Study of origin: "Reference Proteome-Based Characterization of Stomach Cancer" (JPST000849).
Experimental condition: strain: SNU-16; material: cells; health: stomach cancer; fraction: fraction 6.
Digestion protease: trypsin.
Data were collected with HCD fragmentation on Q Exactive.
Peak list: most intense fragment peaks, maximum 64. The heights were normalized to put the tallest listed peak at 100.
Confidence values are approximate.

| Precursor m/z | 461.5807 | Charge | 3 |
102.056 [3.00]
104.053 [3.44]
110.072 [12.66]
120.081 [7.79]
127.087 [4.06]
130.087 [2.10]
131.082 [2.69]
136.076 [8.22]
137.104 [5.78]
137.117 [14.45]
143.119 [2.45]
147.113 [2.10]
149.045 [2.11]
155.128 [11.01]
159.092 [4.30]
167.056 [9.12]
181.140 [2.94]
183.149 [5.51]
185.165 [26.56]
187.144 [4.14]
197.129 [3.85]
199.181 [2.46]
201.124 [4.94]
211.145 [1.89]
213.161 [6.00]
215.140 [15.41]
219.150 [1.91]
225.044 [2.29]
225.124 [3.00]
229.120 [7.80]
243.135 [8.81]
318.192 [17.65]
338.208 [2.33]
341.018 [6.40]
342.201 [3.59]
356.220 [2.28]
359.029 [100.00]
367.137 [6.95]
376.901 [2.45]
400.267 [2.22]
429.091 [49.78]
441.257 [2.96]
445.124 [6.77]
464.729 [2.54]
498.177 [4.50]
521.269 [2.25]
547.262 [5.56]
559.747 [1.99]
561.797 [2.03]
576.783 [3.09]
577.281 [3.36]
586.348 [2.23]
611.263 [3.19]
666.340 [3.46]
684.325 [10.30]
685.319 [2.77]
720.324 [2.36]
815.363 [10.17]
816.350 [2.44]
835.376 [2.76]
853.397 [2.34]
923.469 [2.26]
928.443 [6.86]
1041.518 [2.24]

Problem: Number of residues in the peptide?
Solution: A total of 11 residues.

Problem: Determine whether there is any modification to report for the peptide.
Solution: Yes, the peptide bears a heavy SILAC label on K11.

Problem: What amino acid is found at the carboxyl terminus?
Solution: The residue is lysine (K).

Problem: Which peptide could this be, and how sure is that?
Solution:
- LVELLMHNDYK(+8.01) | almost certain, 99%

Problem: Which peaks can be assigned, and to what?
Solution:
102.06,E immonium
104.05,M immonium
110.07,H immonium
136.08,Y immonium
137.12,y1-H2O
155.13,y1
185.17,a2
213.16,b2
318.19,y2
338.21,int. ELL-H2O
342.20,b3
356.22,int. ELL
367.14,int. HND
464.73,y7(2+)
498.18,int. MHND
521.27,y8(2+)
547.26,y4
576.78,y9-H2O(2+)
577.28,y9-NH3(2+)
684.33,y5
815.36,y6
928.44,y7

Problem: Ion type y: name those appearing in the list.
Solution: y1, y2, y4, y5, y6, y7 and y8.

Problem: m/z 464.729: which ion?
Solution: The ion observed at m/z 464.729 is y7(2+). It represents the last 7 residues (LMHNDYK), charge 2+.

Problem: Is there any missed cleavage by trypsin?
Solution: Count: 0.